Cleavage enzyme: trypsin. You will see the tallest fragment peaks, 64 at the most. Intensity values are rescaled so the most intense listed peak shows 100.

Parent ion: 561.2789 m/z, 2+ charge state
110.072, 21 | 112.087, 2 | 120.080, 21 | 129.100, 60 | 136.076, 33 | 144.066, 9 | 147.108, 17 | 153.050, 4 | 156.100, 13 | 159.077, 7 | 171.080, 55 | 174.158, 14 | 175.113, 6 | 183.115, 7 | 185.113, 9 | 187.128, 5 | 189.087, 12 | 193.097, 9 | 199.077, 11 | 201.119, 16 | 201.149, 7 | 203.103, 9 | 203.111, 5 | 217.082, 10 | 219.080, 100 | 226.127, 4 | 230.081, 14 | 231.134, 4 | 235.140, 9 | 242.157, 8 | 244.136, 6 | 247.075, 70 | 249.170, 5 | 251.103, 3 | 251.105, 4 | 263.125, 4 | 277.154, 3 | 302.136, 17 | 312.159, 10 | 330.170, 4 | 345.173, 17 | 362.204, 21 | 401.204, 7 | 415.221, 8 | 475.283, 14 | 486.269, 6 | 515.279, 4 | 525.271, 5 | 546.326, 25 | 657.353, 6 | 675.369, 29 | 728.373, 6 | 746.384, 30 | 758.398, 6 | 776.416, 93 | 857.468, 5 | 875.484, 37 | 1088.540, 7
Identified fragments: a2 at 219.080; b2 at 247.075; int. TEA at 302.136; y3-NH3 at 345.173; y3 at 362.204; int. VTEA at 401.204; int. TEAI at 415.221; y4 at 475.283; y5 at 546.326; y6-H2O at 657.353; y6 at 675.369; y7-H2O at 758.398; y7 at 776.416; y8-H2O at 857.468; y8 at 875.484
Peptide: DMVTEAIQSK (99%)
Modifications: none
Elemental formula: C46H80N12O18S
Precursor error: -0.2 ppm
Bond coverage: 6 of 9
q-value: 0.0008
Observed mass: 1120.543 Da
Order taken from the database: D1-M2, Q8-K10